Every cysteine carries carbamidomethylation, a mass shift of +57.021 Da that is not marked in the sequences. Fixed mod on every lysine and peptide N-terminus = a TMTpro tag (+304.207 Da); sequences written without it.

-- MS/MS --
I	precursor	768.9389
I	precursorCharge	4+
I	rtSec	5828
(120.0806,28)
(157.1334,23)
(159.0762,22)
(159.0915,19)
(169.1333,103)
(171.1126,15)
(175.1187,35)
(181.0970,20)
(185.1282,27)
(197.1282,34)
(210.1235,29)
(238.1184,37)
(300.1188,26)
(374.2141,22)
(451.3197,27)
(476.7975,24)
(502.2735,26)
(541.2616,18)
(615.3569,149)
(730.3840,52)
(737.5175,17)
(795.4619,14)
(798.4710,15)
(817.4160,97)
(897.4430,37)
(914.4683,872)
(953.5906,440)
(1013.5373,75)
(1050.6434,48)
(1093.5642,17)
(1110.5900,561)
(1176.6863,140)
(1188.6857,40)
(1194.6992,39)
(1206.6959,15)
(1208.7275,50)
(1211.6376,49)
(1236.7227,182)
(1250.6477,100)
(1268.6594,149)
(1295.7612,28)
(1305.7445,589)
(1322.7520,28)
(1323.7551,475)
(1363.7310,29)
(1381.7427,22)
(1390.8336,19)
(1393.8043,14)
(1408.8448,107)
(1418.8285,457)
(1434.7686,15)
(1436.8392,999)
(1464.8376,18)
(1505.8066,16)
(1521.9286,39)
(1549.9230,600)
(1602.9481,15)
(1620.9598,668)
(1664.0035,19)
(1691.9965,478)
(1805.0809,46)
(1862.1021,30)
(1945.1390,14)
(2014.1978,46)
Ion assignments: 157.1334 = int(LA-CO), 159.0762 = int(GT), 159.0915 = imm. W, 169.1333 = int(PV-CO), 171.1126 = int(LG), 175.1187 = y(1), 185.1282 = int(LA), 197.1282 = int(PV), 300.1188 = int(PSD), 374.2141 = y(3), 502.2735 = y(4), 541.2616 = int(PSDLQ), 615.3569 = y(5), 730.3840 = y(6), 737.5175 = b(1), 817.4160 = y(7), 897.4430 = y(8)-NH3, 914.4683 = y(8), 953.5906 = b(3), 1013.5373 = y(9), 1050.6434 = b(4), 1093.5642 = y(10)-NH3, 1110.5900 = y(10), 1208.7275 = a(5), 1211.6376 = y(11), 1236.7227 = b(5), 1250.6477 = y(12)-H2O, 1268.6594 = y(12), 1295.7612 = a(6), 1305.7445 = b(6)-H2O, 1323.7551 = b(6), 1363.7310 = y(13)-H2O, 1381.7427 = y(13), 1408.8448 = a(7), 1418.8285 = b(7)-H2O, 1434.7686 = y(14)-H2O, 1436.8392 = b(7), 1505.8066 = y(15)-H2O, 1521.9286 = a(8), 1549.9230 = b(8), 1602.9481 = b(9)-H2O, 1620.9598 = b(9), 1664.0035 = a(10), 1691.9965 = b(10), 1805.0809 = b(11), 1862.1021 = b(12), 1945.1390 = b(13)-H2O
Ranking:
1. KTDPWSLLAALGTPVPSDLQAQR (0.99)
Mods: only the fixed ones | Calculated monoisotopic mass: 3071.7265 Da | Share of listed intensity explained: 93% | Backbone bonds with an ion: 20 of 22 | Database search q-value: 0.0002 | Precursor neutral mass: 3071.726 Da

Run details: In terms of species, the sample is from Rattus norvegicus. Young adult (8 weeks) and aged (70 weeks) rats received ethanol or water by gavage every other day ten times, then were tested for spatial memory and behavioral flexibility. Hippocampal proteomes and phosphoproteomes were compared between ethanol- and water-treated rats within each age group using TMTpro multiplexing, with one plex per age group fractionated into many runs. Conditions of this sample: material: hippocampus; time: young adult (8 weeks old at start); tmt mix: ethanol gavage and water gavage rats; fraction: 23. Digestion protease: trypsin. Acquired on Q Exactive HF.